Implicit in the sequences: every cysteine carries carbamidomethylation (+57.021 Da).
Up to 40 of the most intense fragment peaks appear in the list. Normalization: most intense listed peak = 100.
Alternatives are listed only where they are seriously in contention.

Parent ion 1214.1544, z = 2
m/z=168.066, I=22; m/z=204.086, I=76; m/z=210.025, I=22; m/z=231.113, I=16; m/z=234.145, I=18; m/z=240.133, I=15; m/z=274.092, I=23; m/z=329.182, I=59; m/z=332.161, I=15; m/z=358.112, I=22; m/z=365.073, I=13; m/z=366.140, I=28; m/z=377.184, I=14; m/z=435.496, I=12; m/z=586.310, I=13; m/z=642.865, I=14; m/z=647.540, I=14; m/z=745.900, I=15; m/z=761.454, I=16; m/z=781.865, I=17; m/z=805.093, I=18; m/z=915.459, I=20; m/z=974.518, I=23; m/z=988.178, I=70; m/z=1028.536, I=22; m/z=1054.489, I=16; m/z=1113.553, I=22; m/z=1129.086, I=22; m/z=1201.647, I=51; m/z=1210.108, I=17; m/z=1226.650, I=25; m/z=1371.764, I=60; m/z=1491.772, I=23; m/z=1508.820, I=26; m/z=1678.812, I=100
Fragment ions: 234.145 y2 +SK | 974.518 y9 | 1201.647 y12 +GGL | 1371.764 y14 +GL | 1508.820 y15 +H | 377.184 b4 | 1113.553 b11 | 1226.650 b12 +L | 586.310 y5-NH3 | 1491.772 y15-NH3 | 745.900 y15-H2O 2+ | 329.182 QSL internal
Shortlist:
  GAFTLTQSLHGLGGLTGVNQQISK	90%
PTMs: none
Mass error: +1.0 ppm
Cleavages seen: 7 of 23
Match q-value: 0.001
Protein: Uncharacterized protein (LOC106570873, A0ABM3CXL7)
Protein's organism: Salmo salar
Precursor neutral mass: 2426.294 Da

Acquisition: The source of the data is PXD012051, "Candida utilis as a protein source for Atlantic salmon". The sample was sourced from Salmo salar. Sample details: material: blood plasma. Peptides were generated by digestion with trypsin. Tandem mass spectra were obtained on Q Exactive.